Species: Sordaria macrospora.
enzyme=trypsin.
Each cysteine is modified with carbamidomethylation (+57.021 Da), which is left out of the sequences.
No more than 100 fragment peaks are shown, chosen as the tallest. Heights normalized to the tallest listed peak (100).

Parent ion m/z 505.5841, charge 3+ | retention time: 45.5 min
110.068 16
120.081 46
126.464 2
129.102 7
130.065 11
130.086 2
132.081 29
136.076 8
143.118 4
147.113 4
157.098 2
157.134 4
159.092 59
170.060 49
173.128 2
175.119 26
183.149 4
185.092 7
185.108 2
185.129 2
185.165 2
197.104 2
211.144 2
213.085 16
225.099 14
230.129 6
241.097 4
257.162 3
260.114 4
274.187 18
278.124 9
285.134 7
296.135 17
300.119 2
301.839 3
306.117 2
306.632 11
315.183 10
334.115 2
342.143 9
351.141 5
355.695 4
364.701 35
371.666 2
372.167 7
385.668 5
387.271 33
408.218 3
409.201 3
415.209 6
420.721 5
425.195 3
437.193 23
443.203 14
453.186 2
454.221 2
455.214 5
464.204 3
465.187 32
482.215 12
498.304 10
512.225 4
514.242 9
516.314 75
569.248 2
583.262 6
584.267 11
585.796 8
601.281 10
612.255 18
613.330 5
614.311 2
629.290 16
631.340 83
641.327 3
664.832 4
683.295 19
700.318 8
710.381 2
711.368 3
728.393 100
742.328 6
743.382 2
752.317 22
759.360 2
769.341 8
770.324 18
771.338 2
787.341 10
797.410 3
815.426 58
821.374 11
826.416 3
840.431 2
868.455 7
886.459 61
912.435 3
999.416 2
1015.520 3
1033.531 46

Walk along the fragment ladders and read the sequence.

The precursor ion (m/z 505.5841, charge 3+) has a neutral mass of 1513.730 Da.

The y series goes from the C-terminus, and its starting value is water plus a proton (19.018):
y1 175.119: +156.101 = R
y2 274.187: +99.068 = V
y3 387.271: +113.084 = L/I
y4 516.314: +129.043 = E
y5 631.340: +115.026 = D
y6 728.393: +97.053 = P
y7 815.426: +87.033 = S
y8 886.459: +71.033 = A
y9 1033.531: +147.072 = F
Between the last y ion and the whole peptide (MH+): 481.21 = a gap of unknown composition

From a start of one proton (1.007), the b ions read from the N-terminal end:
b(n) 482.215: +481.208 = a gap of unknown composition
b(n) 700.318: +218.103 = a gap that fits A + F (order open)

Together the steps give [481.208 Da]FASPDELVR, with each open stretch written as its mass. Each L may be isoleucine.

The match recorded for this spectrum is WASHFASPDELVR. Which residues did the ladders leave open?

481.208 = WASH (calculated 481.207)
Total: 1513.731 Da calculated, 1513.730 Da from the precursor.

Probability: 0.99
Annotation: F immonium = 120.081; internal SP-CO = 157.098; W immonium = 159.092; y1 = 175.119; internal SP = 185.092; internal SH-CO = 197.104; internal PD = 213.085; internal SH = 225.099; a2 = 230.129; y2-NH3 = 257.162; y2 = 274.187; internal ASH-H2O = 278.124; internal HF = 285.134; internal ASH = 296.135; internal SPD = 300.119; y6-H2O++ = 355.695; y6++ = 364.701; internal SHF = 372.167; y3 = 387.271; y7++ = 408.218; internal ASHF = 443.203; a4 = 454.221; internal PDEL = 455.214; b4-H2O = 464.204; b4 = 482.215; y4-H2O = 498.304; y4 = 516.314; y10++ = 585.796; y5-H2O = 613.330; y5-NH3 = 614.311; y5 = 631.340; y12++ = 664.832; b6 = 700.318; y6-H2O = 710.381; y6-NH3 = 711.368; y6 = 728.393; b7-H2O = 769.341; y7-H2O = 797.410; y7 = 815.426; y8-H2O = 868.455; y8 = 886.459; y9-H2O = 1015.520; y9 = 1033.531